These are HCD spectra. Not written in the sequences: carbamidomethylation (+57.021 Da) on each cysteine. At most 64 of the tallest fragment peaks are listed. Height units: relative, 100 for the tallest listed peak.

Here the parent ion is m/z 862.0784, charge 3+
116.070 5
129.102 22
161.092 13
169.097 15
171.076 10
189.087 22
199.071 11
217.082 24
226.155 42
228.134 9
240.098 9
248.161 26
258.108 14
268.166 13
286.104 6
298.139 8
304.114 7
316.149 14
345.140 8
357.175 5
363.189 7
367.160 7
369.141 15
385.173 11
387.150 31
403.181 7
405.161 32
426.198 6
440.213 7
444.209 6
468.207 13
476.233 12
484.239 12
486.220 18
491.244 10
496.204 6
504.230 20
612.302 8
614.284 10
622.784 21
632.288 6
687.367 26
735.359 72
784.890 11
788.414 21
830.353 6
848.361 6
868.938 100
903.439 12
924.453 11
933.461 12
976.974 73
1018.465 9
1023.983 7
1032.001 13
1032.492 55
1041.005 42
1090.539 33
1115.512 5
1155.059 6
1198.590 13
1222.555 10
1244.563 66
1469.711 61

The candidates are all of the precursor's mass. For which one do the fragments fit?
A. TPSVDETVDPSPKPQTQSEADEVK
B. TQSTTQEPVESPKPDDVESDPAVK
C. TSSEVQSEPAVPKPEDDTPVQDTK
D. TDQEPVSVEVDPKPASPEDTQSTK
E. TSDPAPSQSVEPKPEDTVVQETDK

C
b and y ion matches: 0 for A, 0 for B, 24 for C, 3 for D and 4 for E.

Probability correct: 99%
Ion assignments: 868.938 -> y16++, 976.974 -> y18++, 735.359 -> y13++, 1244.563 -> y11, 1469.711 -> y13, 1032.492 -> y19-NH3++, 1041.005 -> y19++, 226.155 -> int(PK), 1090.539 -> y20++, 405.161 -> b4, 387.150 -> b4-H2O, 248.161 -> y2, 687.367 -> y6, 217.082 -> int(SE), 189.087 -> b2, 129.102 -> y1-H2O, 788.414 -> y7, 622.784 -> y11++, 504.230 -> b5, 486.220 -> b5-H2O, 169.097 -> int(PA), 258.108 -> b3-H2O, 316.149 -> int(SEV), 161.092 -> a2, 1032.001 -> y19-H2O++, 268.166 -> int(PAV), 933.461 -> y17++, 903.439 -> y8, 476.233 -> a5, 199.071 -> int(SE-H2O), 784.890 -> y14++, 385.173 -> int(SEPA), 924.453 -> y17-H2O++, 171.076 -> b2-H2O, 491.244 -> y4, 228.134 -> int(VQ), 1018.465 -> y9, 298.139 -> int(EPA), 345.140 -> int(QSE), 363.189 -> y3, 403.181 -> int(SSEV), 304.114 -> int(SSE), 440.213 -> int(PVQD), 1155.059 -> y21++, 444.209 -> int(SEVQ), 848.361 -> b8, 830.353 -> b8-H2O, 286.104 -> int(SSE-H2O), 632.288 -> b6, 1115.512 -> b11, 116.070 -> y2-NH3++, 357.175 -> int(EVQ)